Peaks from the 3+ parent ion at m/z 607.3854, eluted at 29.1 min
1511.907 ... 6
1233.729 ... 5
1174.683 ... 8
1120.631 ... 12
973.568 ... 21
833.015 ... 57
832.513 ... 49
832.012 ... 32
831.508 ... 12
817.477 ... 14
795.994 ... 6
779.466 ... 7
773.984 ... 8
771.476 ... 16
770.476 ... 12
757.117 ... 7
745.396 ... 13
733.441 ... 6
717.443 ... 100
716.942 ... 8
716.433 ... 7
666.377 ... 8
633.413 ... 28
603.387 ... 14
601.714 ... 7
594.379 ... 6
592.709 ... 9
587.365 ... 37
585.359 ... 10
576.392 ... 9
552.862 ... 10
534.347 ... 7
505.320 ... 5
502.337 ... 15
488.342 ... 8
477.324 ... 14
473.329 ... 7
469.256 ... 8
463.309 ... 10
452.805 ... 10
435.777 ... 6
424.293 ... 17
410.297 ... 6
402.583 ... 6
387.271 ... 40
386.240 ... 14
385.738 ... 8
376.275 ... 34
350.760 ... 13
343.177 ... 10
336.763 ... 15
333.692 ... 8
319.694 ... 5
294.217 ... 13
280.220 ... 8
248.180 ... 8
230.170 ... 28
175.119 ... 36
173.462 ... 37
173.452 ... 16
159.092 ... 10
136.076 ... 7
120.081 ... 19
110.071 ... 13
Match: [+229.1629]-K[+229.1629]IFGVTTLDIVR
Confidence in the match: 0.99
Formula: C79[13C]8H148N18[15N]2O21; Protein match: Malate dehydrogenase, mitochondrial (MDH2, P40926); Residues: 165-176; Taxon: Homo sapiens; Measured neutral mass: 1819.134 Da; Stretches of unproven order: L8-D9
Annotated peaks: y1+ +R = 175.119, y3+ +IV = 387.271, y6+ +TLD = 716.433, y7+ +T = 817.477, y9+ +GV = 973.568, y10+ +F = 1120.631, y11+ +I = 1233.729, b1++ +[+229.1629]-K[+229.1629] = 294.217, b2++ +I = 350.760, b3++ +F = 424.293, b4++ +G = 452.805, b5++ +V = 502.337, b6++ +T = 552.862, b7++ +T = 603.387, b9++ +LD = 717.443, b10++ +I = 773.984, b7-H2O++ = 594.379, prec-NH3+++ = 601.714, immonium F = 120.081, intact tag = 230.170

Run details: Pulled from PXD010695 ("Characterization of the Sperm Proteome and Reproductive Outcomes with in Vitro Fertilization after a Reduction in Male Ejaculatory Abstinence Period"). The sample was sourced from Homo sapiens. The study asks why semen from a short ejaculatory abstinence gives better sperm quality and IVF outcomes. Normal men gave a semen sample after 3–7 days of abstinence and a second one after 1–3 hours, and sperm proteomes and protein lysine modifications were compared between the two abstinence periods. Proteins were subjected to digestion with trypsin. Fragmentation was carried out by HCD, with Orbitrap Fusion as the instrument.